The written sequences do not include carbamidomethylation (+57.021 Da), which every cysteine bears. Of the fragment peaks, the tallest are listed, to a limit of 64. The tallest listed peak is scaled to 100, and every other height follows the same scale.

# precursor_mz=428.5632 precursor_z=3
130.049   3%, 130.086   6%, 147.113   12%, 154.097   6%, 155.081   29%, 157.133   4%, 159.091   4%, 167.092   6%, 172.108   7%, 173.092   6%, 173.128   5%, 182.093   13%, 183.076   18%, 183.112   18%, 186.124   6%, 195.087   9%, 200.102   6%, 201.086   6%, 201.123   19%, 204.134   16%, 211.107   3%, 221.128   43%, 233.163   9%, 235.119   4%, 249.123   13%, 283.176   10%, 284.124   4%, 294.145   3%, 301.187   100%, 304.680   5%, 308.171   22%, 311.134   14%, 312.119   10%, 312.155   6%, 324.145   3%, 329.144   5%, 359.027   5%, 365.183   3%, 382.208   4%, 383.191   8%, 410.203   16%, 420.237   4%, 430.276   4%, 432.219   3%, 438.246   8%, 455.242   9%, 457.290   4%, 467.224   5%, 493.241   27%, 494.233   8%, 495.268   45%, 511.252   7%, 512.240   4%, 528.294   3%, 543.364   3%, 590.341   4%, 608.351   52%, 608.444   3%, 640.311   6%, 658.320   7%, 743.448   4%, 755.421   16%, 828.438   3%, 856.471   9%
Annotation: 130.09 y1-NH3 | 147.11 y1 | 155.08 int PG | 167.09 int GH-CO | 172.11 a2 | 173.09 int AE-CO | 173.13 int VT-CO | 182.09 b2-H2O | 183.08 b2-NH3 | 183.11 int VT-H2O | 186.12 y2-H2O | 195.09 int GH | 200.10 b2 | 201.09 int AE | 201.12 int VT | 204.13 y2 | 221.13 int TF-CO | 235.12 int HP | 249.12 int TF | 283.18 y3-H2O | 301.19 y3 | 304.68 y6²⁺ | 308.17 int LGH | 311.13 b3-H2O | 312.12 b3-NH3 | 329.14 b3 | 410.20 b4-H2O | 420.24 y4-H2O | 438.25 y4 | 455.24 int FLGH | 495.27 y5 | 511.25 b5-H2O | 512.24 b5-NH3 | 608.35 y6 | 658.32 b6-H2O | 755.42 y7 | 856.47 y8
Hits:
1. QAEVTFLGHPGK 0.99
Formula: C58H90N16O17; Calculated mass: 1282.6670 Da; Bond coverage: 10 of 11; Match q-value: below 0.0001; From protein: Nidogen-1 (Nid1, P10493); Protein positions: 517-528; Organism: Mus musculus; Residues the ladder does not order: Q1-A2

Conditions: The origin of the sample is Mus musculus. The protease used was trypsin. Peptides were fragmented with HCD and the spectra were recorded on Q Exactive.